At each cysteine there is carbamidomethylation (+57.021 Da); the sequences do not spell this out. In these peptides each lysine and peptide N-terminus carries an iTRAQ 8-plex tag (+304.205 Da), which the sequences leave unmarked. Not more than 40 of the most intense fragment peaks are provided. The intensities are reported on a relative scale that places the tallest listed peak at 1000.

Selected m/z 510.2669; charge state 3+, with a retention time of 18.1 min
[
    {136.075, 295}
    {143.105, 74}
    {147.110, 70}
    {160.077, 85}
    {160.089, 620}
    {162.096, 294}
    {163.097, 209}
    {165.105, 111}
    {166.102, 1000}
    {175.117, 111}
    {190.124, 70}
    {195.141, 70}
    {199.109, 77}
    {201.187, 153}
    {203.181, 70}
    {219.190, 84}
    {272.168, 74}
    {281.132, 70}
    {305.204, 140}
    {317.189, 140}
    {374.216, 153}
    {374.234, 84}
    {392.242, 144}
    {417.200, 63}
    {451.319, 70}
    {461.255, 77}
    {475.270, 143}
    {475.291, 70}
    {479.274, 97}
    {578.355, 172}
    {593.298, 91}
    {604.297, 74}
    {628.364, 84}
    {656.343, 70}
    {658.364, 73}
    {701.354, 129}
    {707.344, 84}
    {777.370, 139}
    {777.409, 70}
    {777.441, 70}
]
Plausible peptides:
1. SSVYSPESNVR (very high, 99%)
Molecular formula: C58[13C]7H105N18[15N]O23 | Bonds covered: 7 of 10 | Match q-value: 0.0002 | Source protein: Inositol hexakisphosphate and diphosphoinositol-pentakisphosphate kinase (PPIP5K2, A0ABI7YLY5) | Species: Felis catus | Observed mass: 1527.779 Da | Residues the ladder does not order: Y4-S5, S8-V10
Marked peaks:
[
    {136.075, 295} [immonium Y]
    {143.105, 74} [?]
    {147.110, 70} [?]
    {160.077, 85} [?]
    {160.089, 620} [?]
    {162.096, 294} [?]
    {163.097, 209} [?]
    {165.105, 111} [?]
    {166.102, 1000} [?]
    {175.117, 111} [y1]
    {190.124, 70} [?]
    {195.141, 70} [?]
    {199.109, 77} [?]
    {201.187, 153} [?]
    {203.181, 70} [?]
    {219.190, 84} [?]
    {272.168, 74} [?]
    {281.132, 70} [?]
    {305.204, 140} [?]
    {317.189, 140} [?]
    {374.216, 153} [?]
    {374.234, 84} [?]
    {392.242, 144} [b1]
    {417.200, 63} [?]
    {451.319, 70} [?]
    {461.255, 77} [b2-H2O]
    {475.270, 143} [y4]
    {475.291, 70} [?]
    {479.274, 97} [b2]
    {578.355, 172} [b3]
    {593.298, 91} [?]
    {604.297, 74} [y5]
    {628.364, 84} [?]
    {656.343, 70} [?]
    {658.364, 73} [?]
    {701.354, 129} [y6]
    {707.344, 84} [?]
    {777.370, 139} [?]
    {777.409, 70} [?]
    {777.441, 70} [?]
]

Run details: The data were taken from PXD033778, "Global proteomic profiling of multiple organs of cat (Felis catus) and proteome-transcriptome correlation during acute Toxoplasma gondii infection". The material is from Felis catus. Cats were orally infected with Toxoplasma gondii PRU cysts or given PBS, and six organs were harvested on day 7 post-infection. iTRAQ 8-plex proteomics compared infected and control cats in each organ. Conditions of this sample: time: 7 days post-infection. Digest: trypsin. Recorded on TripleTOF 5600.